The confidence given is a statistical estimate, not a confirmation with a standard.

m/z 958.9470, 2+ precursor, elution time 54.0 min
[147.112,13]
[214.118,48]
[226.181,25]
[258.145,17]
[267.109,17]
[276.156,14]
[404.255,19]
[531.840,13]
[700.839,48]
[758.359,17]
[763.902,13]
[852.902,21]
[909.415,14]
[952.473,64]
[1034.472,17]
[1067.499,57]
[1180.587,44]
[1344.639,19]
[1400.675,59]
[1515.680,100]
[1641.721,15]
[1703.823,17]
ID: VNSTN(deam)GYIDYDRLEEK
Match probability: 0.99
Next best: none close
Modifications: deamidation on N5 | Molecular formula: C82H125N21O32 | Theoretical neutral mass: 1915.8800 Da | Bonds covered: 9 of 15 | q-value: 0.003 | Stretches of unproven order: S3-T4, G6-Y7, Y10-E14
Identified fragments:
147.112 → y1
214.118 → b2
258.145 → y2-18
276.156 → y2
700.839 → y11^2
758.359 → y12^2
909.415 → y15^2
952.473 → y7
1067.499 → y8
1180.587 → y9
1400.675 → y11
1515.680 → y12
1641.721 → b14

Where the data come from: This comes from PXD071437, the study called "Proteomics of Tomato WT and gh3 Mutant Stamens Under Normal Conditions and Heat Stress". Material from Solanum lycopersicum was analysed. Sample details: strain: Micro-Tom; material: stamens from 10 mm floral buds. Enzymatic digestion was performed using trypsin. Note that the instrument was Q Exactive.